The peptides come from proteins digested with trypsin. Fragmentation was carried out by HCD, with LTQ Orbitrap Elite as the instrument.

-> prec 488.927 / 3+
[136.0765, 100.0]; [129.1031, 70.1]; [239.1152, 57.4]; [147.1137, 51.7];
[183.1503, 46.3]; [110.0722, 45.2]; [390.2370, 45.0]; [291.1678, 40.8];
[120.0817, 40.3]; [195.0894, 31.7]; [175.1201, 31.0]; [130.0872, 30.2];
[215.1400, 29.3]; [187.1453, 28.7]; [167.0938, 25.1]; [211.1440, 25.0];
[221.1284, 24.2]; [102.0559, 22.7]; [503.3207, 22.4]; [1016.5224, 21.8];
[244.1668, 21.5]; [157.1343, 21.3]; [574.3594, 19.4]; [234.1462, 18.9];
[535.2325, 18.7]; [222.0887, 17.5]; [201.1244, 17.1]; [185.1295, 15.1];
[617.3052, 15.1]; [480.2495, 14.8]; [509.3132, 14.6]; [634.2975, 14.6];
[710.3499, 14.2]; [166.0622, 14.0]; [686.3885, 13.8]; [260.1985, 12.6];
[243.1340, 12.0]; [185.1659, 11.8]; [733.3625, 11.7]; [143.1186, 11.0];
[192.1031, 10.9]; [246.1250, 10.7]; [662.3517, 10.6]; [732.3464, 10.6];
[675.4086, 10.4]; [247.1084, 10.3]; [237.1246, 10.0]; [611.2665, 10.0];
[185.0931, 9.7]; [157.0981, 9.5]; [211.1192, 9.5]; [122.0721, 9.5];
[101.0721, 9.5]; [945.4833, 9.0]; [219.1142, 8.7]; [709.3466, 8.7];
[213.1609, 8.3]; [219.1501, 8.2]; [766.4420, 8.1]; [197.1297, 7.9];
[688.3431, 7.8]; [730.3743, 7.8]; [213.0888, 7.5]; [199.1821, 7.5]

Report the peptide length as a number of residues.
A total of 14 residues.

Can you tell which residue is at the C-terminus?
Lysine, symbol K.

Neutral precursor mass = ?
Subtract 1.00728 from the m/z and multiply the result by 3: 1463.759 Da.

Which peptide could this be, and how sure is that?
THPLASGLAHFGEK
Probability correct: 99%

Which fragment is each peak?
y1 (147.1137) | y3^2 (167.0938) | y4 (480.2495) | y5 (617.3052) | y6 (688.3431) | y9 (945.4833) | y10 (1016.5224) | b2 (239.1152) | y1-H2O (129.1031) | y1-NH3 (130.0872) | a2 (211.1192) | imm E (102.0559) | imm H (110.0722) | imm F (120.0817)

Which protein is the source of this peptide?
Alpha/beta hydrolase fold-3 domain-containing protein (CAALFM_C200060CA, Q59L46), residues 84 to 97.

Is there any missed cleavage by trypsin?
No.

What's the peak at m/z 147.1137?
m/z 147.1137, ion y1, the last residue (K), charge 1+.

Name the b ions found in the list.
b2.